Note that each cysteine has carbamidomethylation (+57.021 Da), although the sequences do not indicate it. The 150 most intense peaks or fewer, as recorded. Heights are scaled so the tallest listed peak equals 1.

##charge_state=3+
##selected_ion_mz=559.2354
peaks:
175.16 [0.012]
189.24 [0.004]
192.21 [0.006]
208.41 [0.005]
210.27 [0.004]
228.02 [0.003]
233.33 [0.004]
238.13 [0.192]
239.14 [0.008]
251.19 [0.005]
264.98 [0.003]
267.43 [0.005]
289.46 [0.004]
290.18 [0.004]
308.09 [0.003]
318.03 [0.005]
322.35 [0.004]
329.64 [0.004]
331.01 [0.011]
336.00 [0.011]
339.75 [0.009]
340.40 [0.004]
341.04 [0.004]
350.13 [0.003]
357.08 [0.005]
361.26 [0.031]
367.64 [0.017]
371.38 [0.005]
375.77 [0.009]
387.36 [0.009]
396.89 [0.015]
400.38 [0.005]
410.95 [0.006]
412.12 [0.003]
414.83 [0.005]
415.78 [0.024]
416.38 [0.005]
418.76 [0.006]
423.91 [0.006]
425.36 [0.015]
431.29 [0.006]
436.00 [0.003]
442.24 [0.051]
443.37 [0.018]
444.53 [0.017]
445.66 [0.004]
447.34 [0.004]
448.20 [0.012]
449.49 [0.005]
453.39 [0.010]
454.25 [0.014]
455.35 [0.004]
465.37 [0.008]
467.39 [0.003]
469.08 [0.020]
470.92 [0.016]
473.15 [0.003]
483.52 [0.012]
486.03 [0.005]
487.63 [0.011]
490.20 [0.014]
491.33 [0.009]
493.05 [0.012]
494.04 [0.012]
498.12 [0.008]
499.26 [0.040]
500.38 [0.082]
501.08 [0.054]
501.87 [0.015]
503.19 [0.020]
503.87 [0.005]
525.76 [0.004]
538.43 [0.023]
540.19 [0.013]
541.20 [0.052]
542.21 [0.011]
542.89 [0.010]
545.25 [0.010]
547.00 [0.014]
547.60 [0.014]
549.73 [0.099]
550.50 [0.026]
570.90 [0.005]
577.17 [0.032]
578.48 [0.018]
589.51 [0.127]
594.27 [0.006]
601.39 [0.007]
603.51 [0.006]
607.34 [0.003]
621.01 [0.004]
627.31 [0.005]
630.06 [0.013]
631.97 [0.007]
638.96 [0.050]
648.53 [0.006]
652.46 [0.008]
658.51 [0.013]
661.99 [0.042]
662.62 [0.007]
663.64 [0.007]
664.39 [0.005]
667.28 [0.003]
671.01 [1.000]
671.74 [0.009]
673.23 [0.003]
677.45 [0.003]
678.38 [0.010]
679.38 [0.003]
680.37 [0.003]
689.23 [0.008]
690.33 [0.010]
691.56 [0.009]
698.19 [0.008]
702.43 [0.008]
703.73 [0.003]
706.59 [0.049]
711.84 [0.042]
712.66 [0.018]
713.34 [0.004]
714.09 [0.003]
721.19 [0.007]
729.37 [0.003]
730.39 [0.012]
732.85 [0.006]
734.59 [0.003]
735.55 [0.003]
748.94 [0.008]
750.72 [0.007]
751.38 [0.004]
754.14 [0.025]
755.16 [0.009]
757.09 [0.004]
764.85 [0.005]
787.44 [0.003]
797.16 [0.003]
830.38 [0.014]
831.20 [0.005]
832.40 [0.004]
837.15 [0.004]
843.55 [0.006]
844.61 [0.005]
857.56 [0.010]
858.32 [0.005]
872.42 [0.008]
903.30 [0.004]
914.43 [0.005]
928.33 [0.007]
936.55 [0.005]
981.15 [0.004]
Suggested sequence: S[Phospho]PAYGALSDHQFM[Oxidation]R
Confidence: almost certain
Molecular formula: C69H103N20O25PS
Calculated monoisotopic mass: 1674.6862 Da
Error: -1.1 ppm
Matched intensity: 48%
Bonds covered: 3 of 13
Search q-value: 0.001
Neutral mass: 1674.684 Da
Order not fixed by the main ion series: S1-P2, G5-R14
Peak annotations:
589.51	y10++
671.01	y11++
706.59	y12++
499.26	b4
661.99	y11-H2O++
238.13	b3-H3PO4

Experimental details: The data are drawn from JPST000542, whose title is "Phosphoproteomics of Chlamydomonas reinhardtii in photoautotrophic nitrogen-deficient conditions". The peptides result from digestion with trypsin. The measurements were made on LTQ Orbitrap. Low-resolution MS/MS; allow 0.5 m/z on fragment masses.